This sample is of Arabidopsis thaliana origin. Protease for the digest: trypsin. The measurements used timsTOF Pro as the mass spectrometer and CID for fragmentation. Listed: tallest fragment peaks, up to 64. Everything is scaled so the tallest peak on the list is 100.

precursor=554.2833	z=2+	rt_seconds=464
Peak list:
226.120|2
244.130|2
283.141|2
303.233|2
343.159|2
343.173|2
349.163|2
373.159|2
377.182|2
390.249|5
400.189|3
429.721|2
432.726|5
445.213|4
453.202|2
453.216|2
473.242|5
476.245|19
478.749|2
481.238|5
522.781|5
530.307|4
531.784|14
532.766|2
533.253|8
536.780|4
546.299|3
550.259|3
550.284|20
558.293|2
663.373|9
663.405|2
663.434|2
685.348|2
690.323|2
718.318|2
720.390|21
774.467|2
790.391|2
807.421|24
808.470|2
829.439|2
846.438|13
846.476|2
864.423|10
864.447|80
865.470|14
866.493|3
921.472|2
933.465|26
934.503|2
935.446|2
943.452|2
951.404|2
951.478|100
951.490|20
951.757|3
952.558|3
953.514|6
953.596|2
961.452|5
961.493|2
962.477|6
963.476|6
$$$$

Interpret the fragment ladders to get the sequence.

Precursor neutral mass is 1106.552 Da (m/z 554.2833, charge state 2+).

y series, C-terminal end first, starting from the mass of water plus a proton (19.018):
y? 390.249: +371.231 = a gap, not read here
y? 550.284: +160.035 = C(+57.02)
y? 663.373: +113.089 = L/I
y? 720.390: +57.017 = G
y? 807.421: +87.031 = S
y? 864.447: +57.026 = G
y? 951.478: +87.031 = S
Remaining mass between the last y ion and MH+: 156.08 = V with the terminal +57.02

We read the b series from the N-terminus, starting from a proton (1.007):
b2 244.130: +243.123 = a gap (could be D + K, or R + S, in either order)
b? 445.213: +201.083 = a gap (could be N + S, in either order)
b? 558.293: +113.080 = L/I
b? 718.318: +160.025 = C(+57.02)
From the final b ion to the whole peptide (MH+ minus water): 371.23 = a gap, not read here

Sequence with mass gaps: (+57.02)-VSGSGLC(+57.02)[371.231]. L is written for L/I.

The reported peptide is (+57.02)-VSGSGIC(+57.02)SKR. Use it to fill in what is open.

371.231 Da is SKR, whose residues add up to 371.228.
Its calculated mass is 1106.550 Da, and the precursor gives 1106.552.

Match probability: 85%
Annotated peaks:
- 226.120: b2-H2O
- 244.130: b2
- 283.141: b3-H2O
- 390.249: y3
- 432.726: y8++
- 445.213: b5
- 476.245: y9++
- 533.253: y4-NH3
- 550.284: y4
- 558.293: b6
- 663.373: y5
- 718.318: b7
- 720.390: y6
- 790.391: y7-NH3
- 807.421: y7
- 846.438: y8-H2O
- 864.447: y8
- 933.465: y9-H2O
- 951.478: y9